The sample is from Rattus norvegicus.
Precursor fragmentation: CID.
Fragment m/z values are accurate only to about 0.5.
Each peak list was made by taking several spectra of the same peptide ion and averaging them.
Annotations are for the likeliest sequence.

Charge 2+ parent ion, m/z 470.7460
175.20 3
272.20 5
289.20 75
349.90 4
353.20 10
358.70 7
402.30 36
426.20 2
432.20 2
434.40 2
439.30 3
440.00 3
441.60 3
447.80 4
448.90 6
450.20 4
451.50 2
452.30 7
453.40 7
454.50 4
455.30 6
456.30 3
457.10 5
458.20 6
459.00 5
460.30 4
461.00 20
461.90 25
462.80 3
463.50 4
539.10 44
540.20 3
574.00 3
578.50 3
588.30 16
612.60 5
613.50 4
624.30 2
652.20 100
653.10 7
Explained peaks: 175.20 y1 +R, 289.20 y2 +N, 402.30 y3 +I, 588.30 y5 +DA, 353.20 b3 +Q[Gln->pyro-Glu]IQ, 539.10 b5 +DA, 652.20 b6 +I, 272.20 y2-NH3, 455.30 y4-H2O, 450.20 b4-H2O, 624.30 a6, 461.90 p-H2O^2+, 540.20 b5 isotope, 653.10 b6 isotope
Putative peptide: Q[Gln->pyro-Glu]IQDAINR (95%)
Modifications: cyclisation to pyroglutamate on Q1 | Intensity explained: 73% | Bonds covered: 4 of 7 | Species: Rattus norvegicus | Residues the ladder does not order: Q1-Q3, D4-A5